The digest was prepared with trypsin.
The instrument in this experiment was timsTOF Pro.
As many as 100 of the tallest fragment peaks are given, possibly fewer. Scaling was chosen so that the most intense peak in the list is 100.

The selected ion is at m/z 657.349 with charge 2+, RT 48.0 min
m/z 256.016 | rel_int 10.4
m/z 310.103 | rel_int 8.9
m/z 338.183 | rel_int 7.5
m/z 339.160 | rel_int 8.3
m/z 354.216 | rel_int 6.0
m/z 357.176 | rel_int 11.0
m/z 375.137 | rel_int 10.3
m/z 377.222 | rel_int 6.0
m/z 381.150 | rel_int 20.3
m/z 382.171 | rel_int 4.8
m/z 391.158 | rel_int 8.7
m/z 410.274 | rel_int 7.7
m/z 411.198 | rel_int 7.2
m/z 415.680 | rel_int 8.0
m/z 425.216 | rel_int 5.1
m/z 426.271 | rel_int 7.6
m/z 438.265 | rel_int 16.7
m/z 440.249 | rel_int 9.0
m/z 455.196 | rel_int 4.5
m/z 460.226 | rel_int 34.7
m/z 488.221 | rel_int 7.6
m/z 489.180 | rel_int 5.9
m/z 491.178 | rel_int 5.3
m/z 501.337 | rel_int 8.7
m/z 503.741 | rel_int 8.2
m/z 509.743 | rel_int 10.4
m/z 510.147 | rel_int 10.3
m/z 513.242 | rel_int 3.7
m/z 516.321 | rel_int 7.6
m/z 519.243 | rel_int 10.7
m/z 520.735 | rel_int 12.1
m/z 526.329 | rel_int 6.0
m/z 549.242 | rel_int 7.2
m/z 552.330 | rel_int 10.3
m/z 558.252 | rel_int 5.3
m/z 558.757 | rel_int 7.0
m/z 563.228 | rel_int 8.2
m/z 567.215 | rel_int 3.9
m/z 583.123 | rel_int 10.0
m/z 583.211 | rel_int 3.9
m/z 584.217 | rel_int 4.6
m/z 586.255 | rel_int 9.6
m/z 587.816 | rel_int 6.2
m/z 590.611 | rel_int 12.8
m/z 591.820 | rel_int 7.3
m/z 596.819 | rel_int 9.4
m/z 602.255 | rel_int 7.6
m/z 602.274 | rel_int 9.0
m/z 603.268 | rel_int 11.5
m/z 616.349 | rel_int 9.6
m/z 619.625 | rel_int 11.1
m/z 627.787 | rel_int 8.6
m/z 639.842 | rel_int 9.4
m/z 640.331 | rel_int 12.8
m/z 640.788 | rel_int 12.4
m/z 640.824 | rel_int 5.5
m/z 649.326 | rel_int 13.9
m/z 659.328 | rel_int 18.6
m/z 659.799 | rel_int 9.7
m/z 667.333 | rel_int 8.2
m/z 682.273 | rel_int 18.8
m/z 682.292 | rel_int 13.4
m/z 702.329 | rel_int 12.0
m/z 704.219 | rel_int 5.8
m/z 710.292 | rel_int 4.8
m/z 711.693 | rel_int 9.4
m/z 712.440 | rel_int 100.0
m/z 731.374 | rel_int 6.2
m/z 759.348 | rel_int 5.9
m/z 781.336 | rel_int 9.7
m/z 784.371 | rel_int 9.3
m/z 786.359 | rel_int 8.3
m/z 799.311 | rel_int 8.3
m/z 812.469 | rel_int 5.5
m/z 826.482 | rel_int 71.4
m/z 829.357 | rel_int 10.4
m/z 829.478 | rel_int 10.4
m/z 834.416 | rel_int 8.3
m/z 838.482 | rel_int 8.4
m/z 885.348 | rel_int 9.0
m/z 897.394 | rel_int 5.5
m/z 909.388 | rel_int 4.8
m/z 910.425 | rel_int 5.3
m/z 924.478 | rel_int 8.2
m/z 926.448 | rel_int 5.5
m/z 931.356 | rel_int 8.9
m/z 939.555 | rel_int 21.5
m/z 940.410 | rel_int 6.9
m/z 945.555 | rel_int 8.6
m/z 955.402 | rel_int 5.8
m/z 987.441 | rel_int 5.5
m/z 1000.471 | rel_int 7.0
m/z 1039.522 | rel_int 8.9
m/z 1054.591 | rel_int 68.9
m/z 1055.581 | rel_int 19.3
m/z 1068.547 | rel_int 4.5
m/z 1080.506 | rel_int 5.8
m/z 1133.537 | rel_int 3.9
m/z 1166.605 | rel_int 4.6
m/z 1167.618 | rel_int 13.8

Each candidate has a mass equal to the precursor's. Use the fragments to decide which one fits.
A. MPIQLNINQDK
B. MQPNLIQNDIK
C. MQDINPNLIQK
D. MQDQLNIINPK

C: MQDINPNLIQK.

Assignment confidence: very strong, 99%
Fragment ions: 357.18 [int(QDI)], 375.14 [b3], 460.23 [a4], 488.22 [b4], 501.34 [y4], 591.82 [y10++], 602.26 [b5], 682.29 [b6-NH3], 712.44 [y6], 826.48 [y7], 926.45 [b8], 939.56 [y8], 1039.52 [b9], 1054.59 [y9]